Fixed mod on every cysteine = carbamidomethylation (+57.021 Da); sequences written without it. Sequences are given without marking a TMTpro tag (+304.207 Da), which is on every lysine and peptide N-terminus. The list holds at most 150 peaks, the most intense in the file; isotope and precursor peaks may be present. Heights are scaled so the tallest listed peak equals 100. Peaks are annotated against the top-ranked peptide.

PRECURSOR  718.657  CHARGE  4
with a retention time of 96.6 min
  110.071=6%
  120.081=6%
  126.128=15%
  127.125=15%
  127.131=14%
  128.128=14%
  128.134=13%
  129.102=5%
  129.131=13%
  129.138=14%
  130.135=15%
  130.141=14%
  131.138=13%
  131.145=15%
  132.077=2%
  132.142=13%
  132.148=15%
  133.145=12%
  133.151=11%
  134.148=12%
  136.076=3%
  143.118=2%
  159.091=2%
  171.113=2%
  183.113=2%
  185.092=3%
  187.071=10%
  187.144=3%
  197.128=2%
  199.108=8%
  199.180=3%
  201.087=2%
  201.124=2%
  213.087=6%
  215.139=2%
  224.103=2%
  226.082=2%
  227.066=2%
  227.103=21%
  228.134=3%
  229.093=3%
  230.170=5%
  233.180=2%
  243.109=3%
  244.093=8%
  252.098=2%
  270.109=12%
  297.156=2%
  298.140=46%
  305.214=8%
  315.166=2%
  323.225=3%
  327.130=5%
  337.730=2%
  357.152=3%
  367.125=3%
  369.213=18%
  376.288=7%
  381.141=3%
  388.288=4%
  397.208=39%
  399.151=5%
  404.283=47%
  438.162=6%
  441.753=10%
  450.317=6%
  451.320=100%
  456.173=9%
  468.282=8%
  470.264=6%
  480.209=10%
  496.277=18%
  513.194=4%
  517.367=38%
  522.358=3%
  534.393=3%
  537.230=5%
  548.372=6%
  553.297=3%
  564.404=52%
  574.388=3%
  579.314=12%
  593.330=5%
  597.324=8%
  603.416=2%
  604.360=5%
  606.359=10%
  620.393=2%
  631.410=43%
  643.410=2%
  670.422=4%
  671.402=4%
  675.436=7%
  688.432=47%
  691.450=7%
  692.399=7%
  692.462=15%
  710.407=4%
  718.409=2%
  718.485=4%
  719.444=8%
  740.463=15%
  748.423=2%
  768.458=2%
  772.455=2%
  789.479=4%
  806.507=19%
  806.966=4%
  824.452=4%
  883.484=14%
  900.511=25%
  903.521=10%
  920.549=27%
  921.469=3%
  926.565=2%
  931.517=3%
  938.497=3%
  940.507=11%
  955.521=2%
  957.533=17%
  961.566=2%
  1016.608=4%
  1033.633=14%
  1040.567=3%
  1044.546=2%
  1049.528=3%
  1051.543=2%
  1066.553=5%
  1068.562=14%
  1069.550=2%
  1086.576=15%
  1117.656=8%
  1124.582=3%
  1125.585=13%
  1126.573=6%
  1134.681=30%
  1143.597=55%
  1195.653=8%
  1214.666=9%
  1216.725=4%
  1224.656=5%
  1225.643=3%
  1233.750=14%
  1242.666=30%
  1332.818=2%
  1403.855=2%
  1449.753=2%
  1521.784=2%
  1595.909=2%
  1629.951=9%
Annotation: 126.128 is reporter ion | 127.125 is reporter ion | 127.131 is reporter ion | 128.128 is reporter ion | 128.134 is reporter ion | 129.131 is reporter ion | 129.138 is reporter ion | 130.135 is reporter ion | 130.141 is reporter ion | 131.138 is reporter ion | 131.145 is reporter ion | 132.142 is reporter ion | 132.148 is reporter ion | 133.145 is reporter ion | 133.151 is reporter ion | 134.148 is reporter ion | 143.118 is int AV-CO | 171.113 is int AV | 183.113 is int VT-H2O | 185.092 is int PD-CO | 187.071 is int GE | 187.144 is int TL-CO | 197.128 is int VP | 199.108 is int PE-CO | 201.087 is int EA | 201.124 is int VT | 213.087 is int PD | 215.139 is int TL | 226.082 is int GEG-H2O | 227.103 is int PE | 228.134 is int LN | 229.093 is int NN | 243.109 is int NQ | 244.093 is int GEG | 270.109 is int GPD | 298.140 is int PEA | 305.214 is tag ion | 327.130 is int GPDG | 357.152 is int NNQ | 376.288 is a1 | 397.208 is int VPEA | 399.151 is int PDGE | 404.283 is b1 | 451.320 is y1 | 456.173 is int PDGEG | 496.277 is int PEAVV | 517.367 is b2 | 564.404 is y2 | 597.324 is int PEAVVT | 603.416 is a3 | 631.410 is b3 | 670.422 is b4-H2O | 671.402 is b4-NH3 | 675.436 is y3-NH3 | 688.432 is b4 | 692.462 is y3 | 768.458 is b5-NH3 | 789.479 is y4-NH3 | 806.507 is y4 | 806.966 is y12-NH3 2+ | 883.484 is b6-NH3 | 900.511 is b6 | 903.521 is y5-NH3 | 920.549 is y5 | 940.507 is b7-NH3 | 957.533 is b7 | 1016.608 is y6-NH3 | 1033.633 is y6 | 1068.562 is b8-H2O | 1069.550 is b8-NH3 | 1086.576 is b8 | 1117.656 is y7-NH3 | 1125.585 is b9-H2O | 1126.573 is b9-NH3 | 1134.681 is y7 | 1143.597 is b9 | 1214.666 is a10 | 1216.725 is y8-NH3 | 1224.656 is b10-H2O | 1225.643 is b10-NH3 | 1233.750 is y8 | 1242.666 is b10 | 1332.818 is y9 | 1403.855 is y10 | 1521.784 is b13-H2O | 1629.951 is y12
Proposed peptide: VLNGPDGEGVPEAVVTLNNQIK, probability 0.99
Matched intensity: 81%
Backbone bonds with an ion: 19 of 21
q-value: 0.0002
Organism: Rattus norvegicus
Observed mass: 2870.599 Da
Residues the ladder does not order: P5-D6, P11-E12

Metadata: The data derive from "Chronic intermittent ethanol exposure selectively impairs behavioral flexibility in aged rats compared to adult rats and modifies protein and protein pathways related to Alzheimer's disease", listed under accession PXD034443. Source species: Rattus norvegicus. Sample details: material: hippocampus; time: young adult (8 weeks old at start); tmt mix: ethanol gavage and water gavage rats; fraction: 1. Proteins were subjected to digestion with trypsin. Source instrument: Q Exactive HF.